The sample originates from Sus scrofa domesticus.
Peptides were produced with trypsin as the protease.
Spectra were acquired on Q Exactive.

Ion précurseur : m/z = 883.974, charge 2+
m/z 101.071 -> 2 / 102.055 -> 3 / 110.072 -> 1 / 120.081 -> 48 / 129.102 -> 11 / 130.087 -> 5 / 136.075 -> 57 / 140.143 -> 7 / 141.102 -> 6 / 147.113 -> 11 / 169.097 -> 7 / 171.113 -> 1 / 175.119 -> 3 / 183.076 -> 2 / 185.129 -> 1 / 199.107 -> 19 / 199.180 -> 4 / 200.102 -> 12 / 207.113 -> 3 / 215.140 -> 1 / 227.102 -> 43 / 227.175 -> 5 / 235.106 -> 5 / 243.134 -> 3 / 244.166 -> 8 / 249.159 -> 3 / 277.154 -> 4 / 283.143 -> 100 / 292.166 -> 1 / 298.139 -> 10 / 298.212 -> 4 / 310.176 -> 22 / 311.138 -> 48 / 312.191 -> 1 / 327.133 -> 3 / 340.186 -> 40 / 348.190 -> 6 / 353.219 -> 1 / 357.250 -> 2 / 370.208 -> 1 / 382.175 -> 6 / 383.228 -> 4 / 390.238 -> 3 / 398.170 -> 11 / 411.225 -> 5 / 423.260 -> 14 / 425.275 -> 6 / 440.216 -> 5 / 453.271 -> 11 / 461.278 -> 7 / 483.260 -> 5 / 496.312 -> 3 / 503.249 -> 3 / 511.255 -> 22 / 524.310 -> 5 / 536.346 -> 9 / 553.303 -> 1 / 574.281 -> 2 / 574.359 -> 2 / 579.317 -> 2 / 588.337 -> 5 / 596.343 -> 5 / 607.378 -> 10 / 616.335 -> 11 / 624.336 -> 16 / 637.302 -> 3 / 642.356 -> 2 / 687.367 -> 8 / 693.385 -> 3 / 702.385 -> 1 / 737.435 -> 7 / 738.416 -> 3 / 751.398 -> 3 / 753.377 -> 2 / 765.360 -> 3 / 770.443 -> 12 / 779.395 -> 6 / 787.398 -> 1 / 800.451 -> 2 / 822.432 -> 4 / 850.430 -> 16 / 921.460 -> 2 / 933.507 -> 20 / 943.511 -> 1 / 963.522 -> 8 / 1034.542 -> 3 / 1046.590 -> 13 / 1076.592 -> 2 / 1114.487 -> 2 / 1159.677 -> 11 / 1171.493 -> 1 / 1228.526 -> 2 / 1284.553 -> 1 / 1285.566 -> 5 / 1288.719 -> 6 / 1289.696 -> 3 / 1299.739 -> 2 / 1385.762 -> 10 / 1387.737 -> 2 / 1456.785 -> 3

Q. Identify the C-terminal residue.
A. Lysine [K].

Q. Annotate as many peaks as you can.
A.
- y1 +K, 147.113
- y2 +Y, 310.176
- y3 +I, 423.260
- y4 +I, 536.346
- y5 +A, 607.378
- y6 +Y, 770.443
- y7 +Y, 933.507
- y8 +L, 1046.590
- y9 +L, 1159.677
- y10 +E, 1288.719
- y11 +P, 1385.762
- y11²⁺, 693.385
- b2 +FY, 311.138
- b3 +A, 382.175
- y1-H2O, 129.102
- y1-NH3, 130.087
- y2-H2O, 292.166
- a2, 283.143
- int(AP-CO), 141.102
- int(AP), 169.097
- int(AI), 185.129
- int(PE-CO), 199.107
- int(LL-CO), 199.180
- int(YA-CO), 207.113
- int(EL-CO), 215.140
- int(PE), 227.102
- int(LL), 227.175
- int(YA), 235.106
- int(EL), 243.134
- int(LY-CO), 249.159
- int(LY), 277.154
- int(APE), 298.139
- int(AII), 298.212
- int(YY), 327.133
- int(PEL), 340.186
- int(YAI), 348.190
- int(LLY), 390.238
- int(YYA), 398.170
- int(APEL), 411.225
- int(LYY), 440.216
- int(PELL), 453.271
- int(YAII), 461.278
- int(LYYA), 511.255
- int(LLYY), 553.303
- int(PELLY), 616.335
- int(PELLYY), 779.395
- immonium E, 102.055
- immonium F, 120.081
- immonium Y, 136.075

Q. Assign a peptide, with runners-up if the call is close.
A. FYAPELLYYAIIYK, 0.99

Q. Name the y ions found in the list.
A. y1, y2, y3, y4, y5, y6, y7, y8, y9, y10 and y11.

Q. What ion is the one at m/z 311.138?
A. At m/z 311.138 the ion is b2, which denotes the first 2 residues (FY), charge 1+.